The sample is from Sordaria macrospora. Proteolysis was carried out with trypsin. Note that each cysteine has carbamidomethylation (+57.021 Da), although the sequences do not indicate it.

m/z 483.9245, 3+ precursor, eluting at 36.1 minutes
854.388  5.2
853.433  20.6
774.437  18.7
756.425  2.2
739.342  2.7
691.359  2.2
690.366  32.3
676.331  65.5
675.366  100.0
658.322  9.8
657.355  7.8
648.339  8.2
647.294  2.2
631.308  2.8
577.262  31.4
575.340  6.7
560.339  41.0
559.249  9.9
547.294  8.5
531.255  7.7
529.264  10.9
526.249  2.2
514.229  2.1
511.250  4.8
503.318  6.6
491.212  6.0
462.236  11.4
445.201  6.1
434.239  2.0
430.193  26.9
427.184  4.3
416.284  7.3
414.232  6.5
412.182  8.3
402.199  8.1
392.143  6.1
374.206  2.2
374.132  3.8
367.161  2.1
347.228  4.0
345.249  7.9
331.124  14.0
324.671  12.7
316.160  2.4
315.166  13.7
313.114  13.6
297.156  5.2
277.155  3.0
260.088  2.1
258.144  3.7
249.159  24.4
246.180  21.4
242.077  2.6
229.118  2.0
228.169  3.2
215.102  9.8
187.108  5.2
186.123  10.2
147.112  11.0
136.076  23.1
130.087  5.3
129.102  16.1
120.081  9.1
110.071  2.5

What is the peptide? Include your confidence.
GKEFDVVDGSAVVK
Confidence in the match: very high

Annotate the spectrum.
mz,ion
147.112,y1
246.180,y2
345.249,y3
416.284,y4
503.318,y5
560.339,y6
675.366,y7
774.437,y8
186.123,b2
315.166,b3
462.236,b4
577.262,b5
676.331,b6
129.102,y1-18
130.087,y1-17
228.169,y2-18
657.355,y7-18
756.425,y8-18
297.156,b3-18
559.249,b5-18
658.322,b6-18
434.239,a4
187.108,DV-28 internal
215.102,DV internal
242.077,DGS-18 internal
258.144,KE internal
260.088,DGS internal
331.124,DGSA internal
374.132,EFD-18 internal
392.143,EFD internal
491.212,EFDV internal
120.081,imm F

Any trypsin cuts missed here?
Cleavage did not occur after K2; the total is 1.